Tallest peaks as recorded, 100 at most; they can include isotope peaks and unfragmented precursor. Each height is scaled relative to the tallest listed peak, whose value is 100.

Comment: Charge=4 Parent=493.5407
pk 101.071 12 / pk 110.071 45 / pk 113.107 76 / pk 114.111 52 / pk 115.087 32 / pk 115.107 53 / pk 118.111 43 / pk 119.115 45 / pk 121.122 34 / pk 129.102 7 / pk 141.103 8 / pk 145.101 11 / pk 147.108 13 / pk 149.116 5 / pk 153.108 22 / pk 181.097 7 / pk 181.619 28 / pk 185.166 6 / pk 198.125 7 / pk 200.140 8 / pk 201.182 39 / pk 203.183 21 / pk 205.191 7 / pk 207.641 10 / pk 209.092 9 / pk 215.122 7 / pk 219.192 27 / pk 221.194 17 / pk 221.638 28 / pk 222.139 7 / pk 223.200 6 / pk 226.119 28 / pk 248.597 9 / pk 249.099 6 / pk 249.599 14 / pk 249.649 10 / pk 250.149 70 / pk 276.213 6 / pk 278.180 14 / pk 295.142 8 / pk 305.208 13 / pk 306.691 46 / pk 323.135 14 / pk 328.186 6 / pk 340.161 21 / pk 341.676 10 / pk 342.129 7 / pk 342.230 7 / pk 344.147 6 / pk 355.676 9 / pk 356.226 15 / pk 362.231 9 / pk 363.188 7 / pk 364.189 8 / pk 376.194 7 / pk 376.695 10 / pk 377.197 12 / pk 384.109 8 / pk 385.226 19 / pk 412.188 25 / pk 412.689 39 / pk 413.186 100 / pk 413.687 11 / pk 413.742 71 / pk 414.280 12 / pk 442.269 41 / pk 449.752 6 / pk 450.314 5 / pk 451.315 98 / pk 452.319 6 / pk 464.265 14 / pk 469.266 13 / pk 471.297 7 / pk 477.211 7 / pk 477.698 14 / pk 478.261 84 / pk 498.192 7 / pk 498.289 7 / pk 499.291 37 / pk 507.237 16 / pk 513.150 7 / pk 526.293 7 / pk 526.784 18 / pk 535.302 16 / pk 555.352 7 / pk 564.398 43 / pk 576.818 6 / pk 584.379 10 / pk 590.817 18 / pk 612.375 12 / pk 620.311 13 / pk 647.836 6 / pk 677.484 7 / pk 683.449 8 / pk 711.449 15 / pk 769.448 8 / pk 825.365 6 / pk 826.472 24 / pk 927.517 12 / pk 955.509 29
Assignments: 451.315 = y1+ +K(itraq8), 564.398 = y2+ +I, 677.484 = y3+ +L, 499.291 = b1+ +(itraq8)-H(cam), 250.149 = b1++, 612.375 = b2+ +L, 306.691 = b2++, 711.449 = b3+ +V, 356.226 = b3++, 826.472 = b4+ +D, 413.742 = b4++, 955.509 = b5+ +E, 478.261 = b5++, 526.784 = b6++ +P, 590.817 = b7++ +Q, 647.836 = b8++ +N, 471.297 = a1+, 584.379 = a2+, 683.449 = a3+, 927.517 = a5+, 328.186 = internal-LVD, 340.161 = internal-PQN, 342.129 = internal-DEP, 344.147 = internal-VDE, 101.071 = immonium Q, 110.071 = immonium H, 113.107 = reporter, 114.111 = reporter, 115.107 = reporter, 118.111 = reporter, 119.115 = reporter, 121.122 = reporter, 452.319 = y1+ isotope
Peptide call: (itraq8)-H(cam)LVDEPQNLIK(itraq8)
Probability correct: 0.70
Close rivals: something else [0.30]
Measured neutral mass: 1970.134 Da

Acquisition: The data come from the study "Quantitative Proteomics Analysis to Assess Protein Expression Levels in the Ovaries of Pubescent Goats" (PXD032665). Organism(s): Capra hircus. Ovarian proteins extracted, trypsin digested, iTRAQ labelled and pooled; Easy-nLC 1200 C18 nano-LC (60 min gradient) coupled to Orbitrap Exploris 480, nano-ESI positive, data-dependent acquisition with HCD. Recorded for this sample: strain: Anhui white goat; material: ovary; itraq mix: prepubertal and pubertal ovaries. Protein cleavage by trypsin.